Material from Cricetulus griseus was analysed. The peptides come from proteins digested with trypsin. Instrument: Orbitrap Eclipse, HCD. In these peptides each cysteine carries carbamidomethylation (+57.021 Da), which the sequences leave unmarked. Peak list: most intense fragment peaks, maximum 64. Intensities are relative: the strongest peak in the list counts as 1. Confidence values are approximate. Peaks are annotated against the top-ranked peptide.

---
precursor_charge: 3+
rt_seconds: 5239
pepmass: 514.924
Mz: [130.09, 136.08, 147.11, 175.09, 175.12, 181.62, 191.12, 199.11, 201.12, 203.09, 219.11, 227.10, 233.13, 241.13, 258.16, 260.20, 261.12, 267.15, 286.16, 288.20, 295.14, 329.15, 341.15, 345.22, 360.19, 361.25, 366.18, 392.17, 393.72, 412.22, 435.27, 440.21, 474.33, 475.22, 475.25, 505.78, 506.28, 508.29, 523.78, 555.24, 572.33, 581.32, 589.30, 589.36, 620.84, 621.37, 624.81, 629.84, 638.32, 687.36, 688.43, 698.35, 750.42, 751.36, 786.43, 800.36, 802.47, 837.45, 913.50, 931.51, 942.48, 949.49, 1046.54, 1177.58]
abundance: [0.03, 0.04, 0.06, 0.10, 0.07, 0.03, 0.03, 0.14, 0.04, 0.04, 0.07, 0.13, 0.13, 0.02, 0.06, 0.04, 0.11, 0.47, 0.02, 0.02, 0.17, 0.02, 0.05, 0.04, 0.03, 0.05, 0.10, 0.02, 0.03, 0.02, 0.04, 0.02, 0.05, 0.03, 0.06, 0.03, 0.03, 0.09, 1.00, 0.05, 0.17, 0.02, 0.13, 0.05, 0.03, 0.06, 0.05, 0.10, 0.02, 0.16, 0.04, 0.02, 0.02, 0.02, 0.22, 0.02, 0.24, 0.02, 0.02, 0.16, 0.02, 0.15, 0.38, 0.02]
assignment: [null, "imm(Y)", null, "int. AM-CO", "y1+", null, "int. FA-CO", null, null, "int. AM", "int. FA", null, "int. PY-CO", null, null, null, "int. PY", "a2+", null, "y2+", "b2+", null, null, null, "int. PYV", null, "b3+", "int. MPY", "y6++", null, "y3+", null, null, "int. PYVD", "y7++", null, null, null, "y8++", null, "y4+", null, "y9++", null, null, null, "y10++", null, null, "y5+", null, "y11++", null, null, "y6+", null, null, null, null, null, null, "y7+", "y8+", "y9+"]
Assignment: FFAMPYVDHFIR (confident)
Mods: none | Theoretical neutral mass: 1541.7489 Da | Matched intensity: 68% | Backbone bonds with an ion: 11 of 11 | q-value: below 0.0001 | Neutral mass: 1541.750 Da | Order taken from the database: none